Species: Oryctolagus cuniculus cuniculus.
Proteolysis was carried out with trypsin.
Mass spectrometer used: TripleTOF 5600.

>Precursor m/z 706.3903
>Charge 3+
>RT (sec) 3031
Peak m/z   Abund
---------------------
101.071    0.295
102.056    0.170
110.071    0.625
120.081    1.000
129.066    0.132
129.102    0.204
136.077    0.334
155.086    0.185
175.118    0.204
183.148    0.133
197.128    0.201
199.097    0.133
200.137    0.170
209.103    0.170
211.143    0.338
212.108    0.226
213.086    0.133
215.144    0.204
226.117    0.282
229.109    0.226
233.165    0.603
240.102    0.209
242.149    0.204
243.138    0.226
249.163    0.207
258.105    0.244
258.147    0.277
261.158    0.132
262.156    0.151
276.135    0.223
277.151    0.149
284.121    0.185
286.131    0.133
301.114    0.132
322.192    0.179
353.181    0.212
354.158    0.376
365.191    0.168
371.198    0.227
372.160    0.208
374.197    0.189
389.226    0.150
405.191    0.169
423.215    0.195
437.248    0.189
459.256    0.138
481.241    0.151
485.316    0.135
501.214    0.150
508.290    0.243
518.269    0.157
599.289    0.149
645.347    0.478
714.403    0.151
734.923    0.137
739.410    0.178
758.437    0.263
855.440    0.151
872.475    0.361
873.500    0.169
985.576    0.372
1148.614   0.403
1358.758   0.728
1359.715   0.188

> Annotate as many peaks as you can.
- 175.118: y1 +R
- 437.248: y3 +YV
- 508.290: y4 +A
- 645.347: y5 +H
- 758.437: y6 +L
- 872.475: y7 +N
- 985.576: y8 +L
- 1148.614: y9 +Y
- 1358.758: y11 +PL
- 261.158: b2 +LF
- 518.269: b4 +QE
- 1359.715: b11
- 855.440: y7-NH3
- 233.165: a2
- 183.148: internal-PL-CO
- 209.103: internal-HA
- 211.143: internal-PL
- 226.117: internal-QP
- 242.149: internal-LQ
- 276.135: internal-FQ
- 365.191: internal-NLH
- 101.071: imm(Q)
- 102.056: imm(E)
- 110.071: imm(H)
- 120.081: imm(F)
- 136.077: imm(Y)

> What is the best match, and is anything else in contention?
LFQELQPLYLNLHAYVR
How sure: 99%

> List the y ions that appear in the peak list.
y1, y3, y4, y5, y6, y7, y8, y9 and y11.

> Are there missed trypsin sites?
It has none.